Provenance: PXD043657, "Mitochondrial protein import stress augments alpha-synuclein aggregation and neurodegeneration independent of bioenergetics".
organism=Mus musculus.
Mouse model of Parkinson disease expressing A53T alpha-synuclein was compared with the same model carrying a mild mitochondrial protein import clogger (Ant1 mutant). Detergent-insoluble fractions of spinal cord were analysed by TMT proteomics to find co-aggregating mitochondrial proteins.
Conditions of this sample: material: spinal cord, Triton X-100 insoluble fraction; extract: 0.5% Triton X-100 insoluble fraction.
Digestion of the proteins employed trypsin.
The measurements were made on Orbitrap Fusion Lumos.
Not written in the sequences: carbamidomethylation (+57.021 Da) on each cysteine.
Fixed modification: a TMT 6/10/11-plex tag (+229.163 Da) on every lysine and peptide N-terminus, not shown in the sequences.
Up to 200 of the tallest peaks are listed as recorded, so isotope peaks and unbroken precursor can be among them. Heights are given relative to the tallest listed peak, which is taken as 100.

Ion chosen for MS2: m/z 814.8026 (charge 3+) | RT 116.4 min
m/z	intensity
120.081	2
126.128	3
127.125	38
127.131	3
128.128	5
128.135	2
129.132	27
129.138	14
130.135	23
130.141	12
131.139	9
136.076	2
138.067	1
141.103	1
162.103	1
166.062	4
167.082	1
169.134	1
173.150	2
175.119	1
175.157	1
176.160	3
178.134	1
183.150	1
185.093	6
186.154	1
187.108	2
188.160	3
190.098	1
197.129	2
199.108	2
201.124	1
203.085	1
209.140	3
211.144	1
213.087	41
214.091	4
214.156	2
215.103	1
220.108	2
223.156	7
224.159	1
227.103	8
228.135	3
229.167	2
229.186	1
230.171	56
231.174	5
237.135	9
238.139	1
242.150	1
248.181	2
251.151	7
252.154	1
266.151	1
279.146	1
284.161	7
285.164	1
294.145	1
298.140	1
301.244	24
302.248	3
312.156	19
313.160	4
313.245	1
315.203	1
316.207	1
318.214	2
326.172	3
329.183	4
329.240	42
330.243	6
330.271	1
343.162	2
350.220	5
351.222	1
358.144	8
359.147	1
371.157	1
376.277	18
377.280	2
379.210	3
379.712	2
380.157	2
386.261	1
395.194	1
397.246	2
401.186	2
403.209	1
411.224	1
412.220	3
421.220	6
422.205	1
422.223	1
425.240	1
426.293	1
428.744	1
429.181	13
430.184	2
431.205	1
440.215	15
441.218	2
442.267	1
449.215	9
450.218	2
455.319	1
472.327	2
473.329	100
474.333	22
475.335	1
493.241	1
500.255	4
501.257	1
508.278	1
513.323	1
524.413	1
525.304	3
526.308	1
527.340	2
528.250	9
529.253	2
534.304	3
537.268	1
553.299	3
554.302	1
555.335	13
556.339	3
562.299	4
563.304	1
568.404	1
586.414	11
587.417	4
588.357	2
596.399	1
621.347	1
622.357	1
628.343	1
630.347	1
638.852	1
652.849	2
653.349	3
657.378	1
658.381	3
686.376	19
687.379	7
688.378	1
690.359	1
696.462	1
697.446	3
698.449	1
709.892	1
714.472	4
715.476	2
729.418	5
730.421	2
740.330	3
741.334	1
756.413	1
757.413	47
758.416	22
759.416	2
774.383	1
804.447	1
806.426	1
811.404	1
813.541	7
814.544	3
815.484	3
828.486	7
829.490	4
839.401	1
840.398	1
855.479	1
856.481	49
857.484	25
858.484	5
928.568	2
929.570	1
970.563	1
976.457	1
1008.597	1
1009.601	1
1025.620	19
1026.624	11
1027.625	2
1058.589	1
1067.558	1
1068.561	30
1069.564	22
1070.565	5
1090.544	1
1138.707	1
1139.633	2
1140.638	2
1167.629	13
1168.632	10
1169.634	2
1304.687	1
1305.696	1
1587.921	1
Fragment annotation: 376.277: y1+, 473.329: y2+, 586.414: y3+, 714.472: y4+, 928.568: y6+, 1025.620: y7+, 1138.707: y8+, 329.240: b1+, 426.293: b2+, 555.335: b3+, 686.376: b4+, 757.413: b5+, 856.481: b6+, 1068.561: b8+, 1167.629: b9+, 1304.687: b10+, 652.849: b10++, 455.319: y2-H2O+, 568.404: y3-H2O+, 696.462: y4-H2O+, 697.446: y4-NH3+, 1008.597: y7-NH3+, 806.426: b13-H2O++, 301.244: a1+, 527.340: a3+, 658.381: a4+, 729.418: a5+, 828.486: a6+, 1139.633: a9+, 169.134: internal VP-CO, 183.150: internal LP-CO, 185.093: internal PD-CO, 187.108: internal DV-CO, 197.129: internal VP, 199.108: internal PE-CO, 203.085: internal MA, 209.140: internal VH-CO, 211.144: internal LP, 213.087: internal PD, 214.156: internal QL-CO, 215.103: internal DV, 223.156: internal HL-CO, 227.103: internal PE, 228.135: internal VQ, 237.135: internal VH, 242.150: internal QL, 251.151: internal HL, 312.156: internal VPD, 326.172: internal LPD, 343.162: internal DVQ, 350.220: internal VHL, 358.144: internal PEM, 411.224: internal VPDV, 425.240: internal LPDV, 429.181: internal PEMA, 440.215: internal PDVQ, 449.215: internal PDVH, 528.250: internal PEMAV, 553.299: internal PDVQL, 562.299: internal PDVHL, 230.171: tag ion, 126.128: tag reporter, 127.125: tag reporter, 127.131: tag reporter, 128.128: tag reporter, 128.135: tag reporter, 129.132: tag reporter, 129.138: tag reporter, 130.135: tag reporter, 130.141: tag reporter, 131.139: tag reporter, 214.091: internal PD iso1, 224.159: internal HL-CO iso1, 231.174: tag ion iso1, 238.139: internal VH iso1, 252.154: internal HL iso1, 302.248: a1+ iso1, 313.160: internal VPD iso1, 330.243: b1+ iso1, 351.222: internal VHL iso1, 359.147: internal PEM iso1, 377.280: y1+ iso1, 430.184: internal PEMA iso1, 441.218: internal PDVQ iso1, 450.218: internal PDVH iso1, 474.333: y2+ iso1, 475.335: y2+ iso2, 529.253: internal PEMAV iso1, 554.302: internal PDVQL iso1, 556.339: b3+ iso1, 563.304: internal PDVHL iso1, 587.417: y3+ iso1, 653.349: b10++ iso1, 687.379: b4+ iso1, 688.378: b4+ iso2, 698.449: y4-NH3+ iso1, 715.476: y4+ iso1, 730.421: a5+ iso1, 758.416: b5+ iso1, 759.416: b5+ iso2, 829.490: a6+ iso1, 857.484: b6+ iso1, 858.484: b6+ iso2, 929.570: y6+ iso1, 1009.601: y7-NH3+ iso1, 1026.624: y7+ iso1, 1027.625: y7+ iso2, 1069.564: b8+ iso1, 1070.565: b8+ iso2, 1140.638: a9+ iso1, 1168.632: b9+ iso1, 1169.634: b9+ iso2, 1305.696: b10+ iso1
Likeliest peptide: VPEMAVPDVHLPDVQLPK
How sure: high, 99%
Modifications: only the fixed ones | Calculated mass: 2441.3758 Da | Mass error: +4.2 ppm | Explained intensity: 88% | Cleavages seen: 15 of 17 | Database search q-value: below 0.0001 | Protein: Periaxin (Prx, O55103) | Residues: 539-556 | Taxon: Mus musculus | Residues the ladder does not order: P7-D8, D13-V14